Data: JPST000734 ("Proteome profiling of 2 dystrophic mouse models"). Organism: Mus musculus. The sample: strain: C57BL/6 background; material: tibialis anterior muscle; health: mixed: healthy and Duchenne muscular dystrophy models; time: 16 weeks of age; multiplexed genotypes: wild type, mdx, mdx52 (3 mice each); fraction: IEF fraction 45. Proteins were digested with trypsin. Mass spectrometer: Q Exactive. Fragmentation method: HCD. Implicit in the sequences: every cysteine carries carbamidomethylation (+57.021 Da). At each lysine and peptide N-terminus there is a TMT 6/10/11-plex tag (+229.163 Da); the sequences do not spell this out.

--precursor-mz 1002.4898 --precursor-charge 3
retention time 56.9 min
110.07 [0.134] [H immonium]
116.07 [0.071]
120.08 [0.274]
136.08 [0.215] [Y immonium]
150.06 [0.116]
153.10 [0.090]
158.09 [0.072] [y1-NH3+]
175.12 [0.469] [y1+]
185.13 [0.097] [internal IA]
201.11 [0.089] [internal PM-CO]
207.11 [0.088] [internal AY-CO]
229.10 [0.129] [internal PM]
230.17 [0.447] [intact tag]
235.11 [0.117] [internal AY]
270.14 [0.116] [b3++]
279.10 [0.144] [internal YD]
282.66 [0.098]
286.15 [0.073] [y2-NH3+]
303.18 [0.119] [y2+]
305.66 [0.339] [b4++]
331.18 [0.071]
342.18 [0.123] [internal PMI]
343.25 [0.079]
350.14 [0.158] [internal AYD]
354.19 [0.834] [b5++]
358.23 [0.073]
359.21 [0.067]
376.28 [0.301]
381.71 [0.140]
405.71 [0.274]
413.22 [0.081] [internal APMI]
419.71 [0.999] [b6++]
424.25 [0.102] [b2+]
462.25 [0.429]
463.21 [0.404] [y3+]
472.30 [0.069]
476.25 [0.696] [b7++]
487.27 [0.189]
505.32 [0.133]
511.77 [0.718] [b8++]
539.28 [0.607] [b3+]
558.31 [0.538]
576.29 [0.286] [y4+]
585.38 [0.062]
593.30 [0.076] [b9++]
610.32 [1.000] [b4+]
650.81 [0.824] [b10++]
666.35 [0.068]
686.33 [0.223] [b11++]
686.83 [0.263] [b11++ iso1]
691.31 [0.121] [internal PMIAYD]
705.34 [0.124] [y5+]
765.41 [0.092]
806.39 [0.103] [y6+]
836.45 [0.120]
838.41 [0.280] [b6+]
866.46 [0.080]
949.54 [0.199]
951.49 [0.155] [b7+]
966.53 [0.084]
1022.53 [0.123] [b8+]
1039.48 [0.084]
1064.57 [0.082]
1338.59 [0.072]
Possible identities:
1. GHDAPMIAYDALLASGSNWTELCQR [very high]
Mods: only the fixed ones
Molecular formula: C127[13C]4H202N35[15N]O41S2
Calculated monoisotopic mass: 3004.4374 Da
Error: +3.4 ppm
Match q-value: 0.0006
From protein: Inactive ADP-ribosyltransferase ARH2 (Adprhl1, Q8BGK2)
Protein positions: 272-296
Organism: Mus musculus
Order not shown by the fragments: G1-H2, L12-W19